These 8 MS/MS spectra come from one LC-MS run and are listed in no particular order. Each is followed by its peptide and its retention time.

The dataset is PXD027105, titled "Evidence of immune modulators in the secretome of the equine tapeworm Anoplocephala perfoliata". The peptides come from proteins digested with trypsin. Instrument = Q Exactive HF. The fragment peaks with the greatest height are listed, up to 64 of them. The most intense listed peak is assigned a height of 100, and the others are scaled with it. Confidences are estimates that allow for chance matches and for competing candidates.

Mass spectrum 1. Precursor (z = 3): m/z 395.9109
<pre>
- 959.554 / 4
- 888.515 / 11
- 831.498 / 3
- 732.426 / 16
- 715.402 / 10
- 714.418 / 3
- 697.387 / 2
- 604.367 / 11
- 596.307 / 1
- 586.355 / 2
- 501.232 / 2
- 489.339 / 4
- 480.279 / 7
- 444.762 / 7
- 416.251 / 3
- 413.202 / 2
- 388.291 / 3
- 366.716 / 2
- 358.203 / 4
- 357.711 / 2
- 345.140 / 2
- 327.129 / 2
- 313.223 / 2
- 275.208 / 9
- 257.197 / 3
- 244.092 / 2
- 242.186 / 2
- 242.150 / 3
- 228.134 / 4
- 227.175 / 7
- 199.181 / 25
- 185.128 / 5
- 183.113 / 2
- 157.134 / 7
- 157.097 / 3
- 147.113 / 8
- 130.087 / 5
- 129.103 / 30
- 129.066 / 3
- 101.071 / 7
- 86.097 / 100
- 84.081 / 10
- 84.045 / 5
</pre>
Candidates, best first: {"ILAGVQDTIKK": 0.99}
Fragment ions: 86.097 (imm. L/I); 129.103 (y1-H2O); 199.181 (a2); 732.426 (y6); 888.515 (y8); 604.367 (y5); 84.081 (imm. K-NH3); 715.402 (y6-NH3); 275.208 (y2); 147.113 (y1); 157.134 (internal-LA-CO); 227.175 (b2); 480.279 (y9 2+); 444.762 (y8 2+); 101.071 (imm. Q); 84.045 (imm. Q-NH3); 185.128 (internal-LA); 130.087 (y1-NH3); 228.134 (internal-VQ); 358.203 (y6-NH3 2+); 489.339 (y4); 959.554 (y9); 242.150 (internal-LAG); 831.498 (y7); 714.418 (y6-H2O); 416.251 (y7 2+); 157.097 (internal-GV); 129.066 (internal-AG); 388.291 (y3); 257.197 (y2-H2O); 327.129 (internal-QDT-H2O); 345.140 (internal-QDT); 357.711 (y6-H2O 2+); 244.092 (internal-QD); 242.186 (internal-IK); 586.355 (y5-H2O); 697.387 (b7); 366.716 (y6 2+)
tR = 14.3 min

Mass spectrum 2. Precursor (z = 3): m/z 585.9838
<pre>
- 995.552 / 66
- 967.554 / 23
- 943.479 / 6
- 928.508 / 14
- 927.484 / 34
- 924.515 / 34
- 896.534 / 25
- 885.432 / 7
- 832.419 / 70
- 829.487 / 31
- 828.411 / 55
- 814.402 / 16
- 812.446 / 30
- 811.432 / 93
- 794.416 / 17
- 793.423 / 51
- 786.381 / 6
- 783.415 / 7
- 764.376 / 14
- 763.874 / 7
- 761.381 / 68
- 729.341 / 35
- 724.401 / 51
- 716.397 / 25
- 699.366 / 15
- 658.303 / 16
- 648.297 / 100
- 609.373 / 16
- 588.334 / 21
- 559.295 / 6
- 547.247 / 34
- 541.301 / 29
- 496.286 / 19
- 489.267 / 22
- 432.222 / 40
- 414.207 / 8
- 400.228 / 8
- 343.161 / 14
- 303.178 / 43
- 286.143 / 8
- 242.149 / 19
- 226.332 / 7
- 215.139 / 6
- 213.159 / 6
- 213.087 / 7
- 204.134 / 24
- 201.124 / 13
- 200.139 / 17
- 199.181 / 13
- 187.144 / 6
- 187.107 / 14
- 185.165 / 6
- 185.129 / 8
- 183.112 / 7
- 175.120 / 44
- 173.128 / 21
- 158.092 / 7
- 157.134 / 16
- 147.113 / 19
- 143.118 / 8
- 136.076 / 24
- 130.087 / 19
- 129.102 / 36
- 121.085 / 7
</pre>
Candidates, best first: {"RPELLDSLALTDEQR": 0.90}
Fragment ions: 648.297 (y5); 811.432 (b7); 832.419 (y7); 761.381 (y6); 995.552 (b9); 724.401 (b6); 793.423 (b7-H2O); 175.120 (y1); 303.178 (y2); 432.222 (y3); 927.484 (y8-H2O); 547.247 (y4); 924.515 (b8); 967.554 (a9); 173.128 (internal-SL-CO); 496.286 (b4); 609.373 (b5); 814.402 (y7-H2O); 157.134 (internal-LA-CO); 201.124 (internal-SL); 414.207 (y3-H2O); 185.129 (internal-LA); 183.112 (internal-SL-H2O); 158.092 (y1-NH3); 187.144 (internal-LT-CO); 215.139 (internal-LT)
tR = 18.1 min

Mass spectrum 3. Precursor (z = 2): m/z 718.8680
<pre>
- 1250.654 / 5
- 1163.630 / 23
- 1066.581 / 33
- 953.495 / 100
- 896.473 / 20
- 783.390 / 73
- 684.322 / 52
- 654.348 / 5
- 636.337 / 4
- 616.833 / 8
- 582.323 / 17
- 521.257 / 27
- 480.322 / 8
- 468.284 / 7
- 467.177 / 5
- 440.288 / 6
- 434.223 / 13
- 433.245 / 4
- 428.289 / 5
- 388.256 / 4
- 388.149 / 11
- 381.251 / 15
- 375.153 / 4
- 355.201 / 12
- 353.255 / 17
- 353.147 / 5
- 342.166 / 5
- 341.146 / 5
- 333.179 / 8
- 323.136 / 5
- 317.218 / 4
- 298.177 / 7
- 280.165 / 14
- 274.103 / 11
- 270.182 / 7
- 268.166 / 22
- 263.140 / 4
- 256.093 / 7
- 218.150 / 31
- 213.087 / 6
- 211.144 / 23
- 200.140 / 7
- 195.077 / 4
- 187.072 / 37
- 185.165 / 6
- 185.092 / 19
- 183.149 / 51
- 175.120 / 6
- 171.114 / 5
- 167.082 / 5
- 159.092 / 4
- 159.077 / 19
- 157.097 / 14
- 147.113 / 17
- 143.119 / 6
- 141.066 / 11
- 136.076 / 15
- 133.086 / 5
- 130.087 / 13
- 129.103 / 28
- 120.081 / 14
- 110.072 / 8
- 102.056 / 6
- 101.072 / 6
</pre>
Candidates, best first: {"GESPLGIVYSTDAK": 0.99}
Fragment ions: 953.495 (y9); 783.390 (y7); 684.322 (y6); 183.149 (internal-PL-CO); 187.072 (b2); 1066.581 (y10); 218.150 (y2); 129.103 (y1-H2O); 521.257 (y5); 1163.630 (y11); 211.144 (internal-PL); 268.166 (internal-PLG); 896.473 (y8); 159.077 (a2); 185.092 (internal-SP); 147.113 (y1); 582.323 (y11 2+); 136.076 (imm. Y); 381.251 (internal-PLGI); 280.165 (internal-SPL-H2O); 157.097 (internal-SP-CO); 434.223 (y4); 130.087 (y1-NH3); 355.201 (internal-SPLG); 274.103 (b3); 616.833 (y12-H2O 2+); 333.179 (y3); 480.322 (internal-PLGIV); 270.182 (internal-GIV); 200.140 (y2-H2O); 298.177 (internal-SPL); 256.093 (b3-H2O); 143.119 (internal-LG-CO); 102.056 (imm. E); 467.177 (internal-YSTD); 654.348 (b7); 353.147 (b4-H2O); 167.082 (internal-SP-H2O); 1250.654 (y12); 171.114 (internal-LG); 263.140 (internal-VY); 375.153 (internal-STDA); 636.337 (b7-H2O); 433.245 (internal-GIVY)
tR = 17.8 min

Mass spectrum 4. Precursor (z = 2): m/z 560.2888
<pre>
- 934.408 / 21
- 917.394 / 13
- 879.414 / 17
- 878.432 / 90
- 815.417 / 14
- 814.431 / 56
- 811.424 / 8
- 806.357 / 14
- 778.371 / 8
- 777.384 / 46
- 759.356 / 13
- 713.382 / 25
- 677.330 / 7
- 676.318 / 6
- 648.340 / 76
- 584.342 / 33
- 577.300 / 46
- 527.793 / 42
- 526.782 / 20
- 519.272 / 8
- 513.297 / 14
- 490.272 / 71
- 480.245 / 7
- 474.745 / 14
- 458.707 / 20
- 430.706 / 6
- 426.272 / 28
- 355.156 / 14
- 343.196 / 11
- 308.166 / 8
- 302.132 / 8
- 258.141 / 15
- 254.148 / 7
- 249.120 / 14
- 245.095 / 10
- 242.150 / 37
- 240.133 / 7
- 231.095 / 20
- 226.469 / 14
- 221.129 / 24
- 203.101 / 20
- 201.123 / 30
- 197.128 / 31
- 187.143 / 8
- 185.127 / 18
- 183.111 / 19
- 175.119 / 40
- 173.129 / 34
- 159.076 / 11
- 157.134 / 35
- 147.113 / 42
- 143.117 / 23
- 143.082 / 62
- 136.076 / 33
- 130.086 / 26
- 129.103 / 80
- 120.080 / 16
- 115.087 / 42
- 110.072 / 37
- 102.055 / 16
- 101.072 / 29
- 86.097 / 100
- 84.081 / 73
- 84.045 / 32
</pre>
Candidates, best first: {"AAVTEASPM(+15.99)VK": 0.99}
Fragment ions: 878.432 (y8); 129.103 (y1-H2O); 648.340 (y6); 84.081 (imm. K-NH3); 490.272 (y4); 143.082 (b2); 814.431 (y8-CH4SO); 777.384 (y7); 577.300 (y5); 115.087 (a2); 147.113 (y1); 242.150 (b3); 584.342 (y6-CH4SO); 84.045 (imm. E-H2O); 426.272 (y4-CH4SO); 130.086 (y1-NH3); 713.382 (y7-CH4SO); 102.055 (imm. E); 343.196 (b4); 480.245 (y9-H2O 2+)
tR = 13.0 min

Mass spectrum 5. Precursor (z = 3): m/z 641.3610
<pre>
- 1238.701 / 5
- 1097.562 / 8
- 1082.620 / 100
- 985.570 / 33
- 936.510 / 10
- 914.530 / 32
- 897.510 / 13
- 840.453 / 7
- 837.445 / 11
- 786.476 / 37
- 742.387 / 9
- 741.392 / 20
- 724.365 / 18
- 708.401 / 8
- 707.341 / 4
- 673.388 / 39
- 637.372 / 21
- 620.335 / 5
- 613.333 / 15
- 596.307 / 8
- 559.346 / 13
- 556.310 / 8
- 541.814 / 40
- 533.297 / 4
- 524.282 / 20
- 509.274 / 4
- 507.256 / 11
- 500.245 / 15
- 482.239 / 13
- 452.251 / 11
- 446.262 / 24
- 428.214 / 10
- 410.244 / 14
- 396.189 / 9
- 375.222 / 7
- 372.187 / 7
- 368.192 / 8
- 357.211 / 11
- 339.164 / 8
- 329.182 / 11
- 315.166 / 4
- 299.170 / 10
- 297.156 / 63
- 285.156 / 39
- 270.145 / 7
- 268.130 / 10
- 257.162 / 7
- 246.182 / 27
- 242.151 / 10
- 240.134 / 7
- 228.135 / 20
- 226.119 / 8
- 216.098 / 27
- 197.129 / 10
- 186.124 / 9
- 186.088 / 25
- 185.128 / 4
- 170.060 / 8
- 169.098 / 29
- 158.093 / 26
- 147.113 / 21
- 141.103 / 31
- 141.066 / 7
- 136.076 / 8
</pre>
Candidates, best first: {"NAVSQIAGVPAQINIAEVK": 0.99}
Fragment ions: 1082.620 (y10); 297.156 (internal-PAQ); 541.814 (y10 2+); 285.156 (b3); 673.388 (y6); 786.476 (y7); 985.570 (y9); 914.530 (y8); 141.103 (internal-PA-CO); 169.098 (internal-PA); 216.098 (internal-SQ); 246.182 (y2); 158.093 (a2); 186.088 (b2); 446.262 (y4); 147.113 (y1); 637.372 (internal-PAQINI); 228.135 (internal-IN); 741.392 (b8); 524.282 (internal-PAQIN); 724.365 (b8-NH3); 500.245 (b5); 613.333 (b6); 897.510 (y8-NH3); 559.346 (y5); 482.239 (b5-H2O); 357.211 (y3-H2O); 329.182 (internal-SQI); 428.214 (internal-NIAE); 242.151 (internal-QI); 268.130 (b3-NH3); 299.170 (internal-NIA); 197.129 (internal-VP); 596.307 (b6-NH3); 257.162 (a3); 840.453 (b9); 372.187 (b4); 375.222 (y3); 1238.701 (y12); 315.166 (internal-VSQ); 533.297 (y10-NH3 2+); 185.128 (internal-IA)
tR = 19.4 min

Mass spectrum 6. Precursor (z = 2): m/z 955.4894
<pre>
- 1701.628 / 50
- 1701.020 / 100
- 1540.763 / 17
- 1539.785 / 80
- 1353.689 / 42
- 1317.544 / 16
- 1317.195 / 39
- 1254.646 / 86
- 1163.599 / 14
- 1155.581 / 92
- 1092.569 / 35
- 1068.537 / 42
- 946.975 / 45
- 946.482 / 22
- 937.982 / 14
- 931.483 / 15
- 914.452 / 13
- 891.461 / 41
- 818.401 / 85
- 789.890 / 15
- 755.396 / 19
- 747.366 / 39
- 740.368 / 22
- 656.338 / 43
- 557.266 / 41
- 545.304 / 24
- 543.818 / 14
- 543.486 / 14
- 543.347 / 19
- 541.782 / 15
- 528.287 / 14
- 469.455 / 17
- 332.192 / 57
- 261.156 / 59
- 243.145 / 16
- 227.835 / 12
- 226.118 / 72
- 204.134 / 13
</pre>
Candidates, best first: {"GANKGEVVSHIASDNVAGGK": 0.99}
Fragment ions: 1155.581 (y12); 1254.646 (y13); 818.401 (y9); 1539.785 (y16); 261.156 (y3); 332.192 (y4); 946.975 (parent-NH3 2+); 656.338 (b7); 1353.689 (y14); 1068.537 (y11); 891.461 (y18 2+); 557.266 (b6); 747.366 (y8); 1092.569 (b11); 545.304 (y6); 946.482 (parent-H2O 2+); 740.368 (b15 2+); 755.396 (b8); 243.145 (y3-H2O); 789.890 (b16 2+); 931.483 (y10); 1163.599 (b12); 528.287 (y6-NH3); 914.452 (y10-NH3); 204.134 (y2)
tR = 13.4 min

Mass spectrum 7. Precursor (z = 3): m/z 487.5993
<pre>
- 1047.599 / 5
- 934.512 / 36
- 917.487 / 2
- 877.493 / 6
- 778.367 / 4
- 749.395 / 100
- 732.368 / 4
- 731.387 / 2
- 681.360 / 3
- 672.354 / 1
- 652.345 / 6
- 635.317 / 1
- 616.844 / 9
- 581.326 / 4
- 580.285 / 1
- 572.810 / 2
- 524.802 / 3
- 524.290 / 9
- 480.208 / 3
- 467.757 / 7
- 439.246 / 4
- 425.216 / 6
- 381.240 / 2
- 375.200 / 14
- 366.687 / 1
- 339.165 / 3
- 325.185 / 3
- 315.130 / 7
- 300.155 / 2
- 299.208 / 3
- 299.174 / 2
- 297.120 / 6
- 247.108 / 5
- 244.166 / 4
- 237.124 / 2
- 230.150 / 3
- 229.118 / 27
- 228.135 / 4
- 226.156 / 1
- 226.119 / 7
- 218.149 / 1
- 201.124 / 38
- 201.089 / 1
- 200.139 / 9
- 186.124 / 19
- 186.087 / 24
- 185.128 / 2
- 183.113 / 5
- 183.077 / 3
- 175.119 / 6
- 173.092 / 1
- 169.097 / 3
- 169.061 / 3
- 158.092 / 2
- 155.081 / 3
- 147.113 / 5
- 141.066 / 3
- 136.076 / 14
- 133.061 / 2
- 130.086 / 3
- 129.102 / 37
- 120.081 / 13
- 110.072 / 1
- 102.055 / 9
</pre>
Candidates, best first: {"VEANIGKPQVSYR": 0.99}
Fragment ions: 749.395 (y6); 201.124 (a2); 934.512 (y8); 229.118 (b2); 186.087 (internal-AN); 186.124 (internal-GK); 136.076 (imm. Y); 375.200 (y6 2+); 524.290 (y4); 200.139 (internal-NI-CO); 616.844 (y11 2+); 102.055 (imm. E); 315.130 (internal-EAN); 467.757 (y8 2+); 226.119 (internal-PQ); 175.119 (y1); 297.120 (internal-EAN-H2O); 425.216 (y3); 877.493 (y7); 652.345 (y5); 1047.599 (y9); 439.246 (y7 2+); 581.326 (y10 2+); 228.135 (internal-NI); 732.368 (y6-NH3); 681.360 (y12 2+); 183.077 (internal-EA-H2O); 299.208 (internal-IGK); 325.185 (internal-PQV); 300.155 (b3); 731.387 (y6-H2O); 158.092 (y1-NH3); 917.487 (y8-NH3); 572.810 (y10-NH3 2+); 299.174 (internal-ANI); 672.354 (y12-H2O 2+); 635.317 (y5-NH3); 201.089 (internal-EA); 226.156 (internal-KP); 173.092 (internal-EA-CO); 366.687 (y6-NH3 2+)
tR = 14.1 min

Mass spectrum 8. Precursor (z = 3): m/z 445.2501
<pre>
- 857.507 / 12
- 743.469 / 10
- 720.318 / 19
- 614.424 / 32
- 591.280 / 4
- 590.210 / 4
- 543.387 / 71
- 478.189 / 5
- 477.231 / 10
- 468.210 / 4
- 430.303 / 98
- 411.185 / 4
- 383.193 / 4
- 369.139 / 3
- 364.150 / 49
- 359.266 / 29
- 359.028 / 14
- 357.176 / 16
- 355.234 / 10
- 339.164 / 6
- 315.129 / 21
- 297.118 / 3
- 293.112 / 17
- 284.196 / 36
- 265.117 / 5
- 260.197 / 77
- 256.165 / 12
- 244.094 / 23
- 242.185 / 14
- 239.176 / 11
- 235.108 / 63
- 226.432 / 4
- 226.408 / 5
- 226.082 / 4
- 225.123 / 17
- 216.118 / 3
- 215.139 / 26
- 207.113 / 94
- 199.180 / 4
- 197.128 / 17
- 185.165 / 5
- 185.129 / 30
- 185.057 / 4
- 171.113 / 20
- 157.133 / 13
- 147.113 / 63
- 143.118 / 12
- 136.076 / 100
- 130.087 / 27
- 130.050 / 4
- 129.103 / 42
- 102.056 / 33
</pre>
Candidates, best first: {"AYEINEAIAVLK": 0.99}
Fragment ions: 136.076 (imm. Y); 430.303 (y4); 207.113 (a2); 260.197 (y2); 543.387 (y5); 147.113 (y1); 235.108 (b2); 364.150 (b3); 129.103 (y1-H2O); 284.196 (internal-IAV); 102.056 (imm. E); 614.424 (y6); 185.129 (internal-AI); 359.266 (y3); 130.087 (y1-NH3); 244.094 (internal-NE); 315.129 (internal-NEA); 171.113 (internal-AV); 720.318 (b6); 293.112 (internal-YE); 357.176 (internal-EIN); 242.185 (y2-H2O); 157.133 (internal-AI-CO); 256.165 (internal-AIA); 857.507 (y8); 143.118 (internal-AV-CO); 477.231 (b4); 355.234 (internal-AIAV); 743.469 (y7); 339.164 (internal-EIN-H2O); 265.117 (internal-YE-CO); 226.082 (internal-NE-H2O); 591.280 (b5); 297.118 (internal-NEA-H2O)
tR = 19.3 min